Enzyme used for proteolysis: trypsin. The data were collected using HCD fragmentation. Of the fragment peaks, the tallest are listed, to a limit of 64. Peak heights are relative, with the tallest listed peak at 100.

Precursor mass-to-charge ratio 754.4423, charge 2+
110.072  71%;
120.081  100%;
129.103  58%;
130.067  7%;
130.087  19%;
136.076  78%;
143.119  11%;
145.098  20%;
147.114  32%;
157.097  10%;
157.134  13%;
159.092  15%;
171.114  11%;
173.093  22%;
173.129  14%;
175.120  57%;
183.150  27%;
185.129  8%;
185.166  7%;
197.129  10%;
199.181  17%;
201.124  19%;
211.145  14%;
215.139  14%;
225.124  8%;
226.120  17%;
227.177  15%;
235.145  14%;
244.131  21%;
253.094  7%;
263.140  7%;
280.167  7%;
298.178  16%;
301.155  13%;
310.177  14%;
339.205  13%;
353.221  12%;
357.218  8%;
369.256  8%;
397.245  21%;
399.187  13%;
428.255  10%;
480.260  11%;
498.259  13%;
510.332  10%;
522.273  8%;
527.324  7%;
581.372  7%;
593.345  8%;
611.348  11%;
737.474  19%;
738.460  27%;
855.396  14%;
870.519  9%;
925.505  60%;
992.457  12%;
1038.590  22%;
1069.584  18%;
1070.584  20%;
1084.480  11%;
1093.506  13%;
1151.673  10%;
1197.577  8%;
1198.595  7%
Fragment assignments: 147.114 y1 +K | 428.255 y4 +IAD[-18.0106] | 527.324 y5 +V | 925.505 y9 | 1038.590 y10 +L | 1151.673 y11 +L | 157.097 b2 +GV | 244.131 b3 +S | 357.218 b4 +L | 130.087 y1-NH3 | 226.120 b3-H2O | 339.205 b4-H2O | 129.103 a2 | 280.167 internal LPS-H2O | 298.178 internal LPS | 399.187 internal PSDV | 498.259 internal PSDVV | 611.348 internal PSDVVI
Ranking:
- GVSLLLPSDVVIAD[-18.0106]K [possible, 45%]
- GVSLLLPS[-18.0106]DVVIADK [unlikely, 5%]
Too few site-determining ions to place the modification firmly.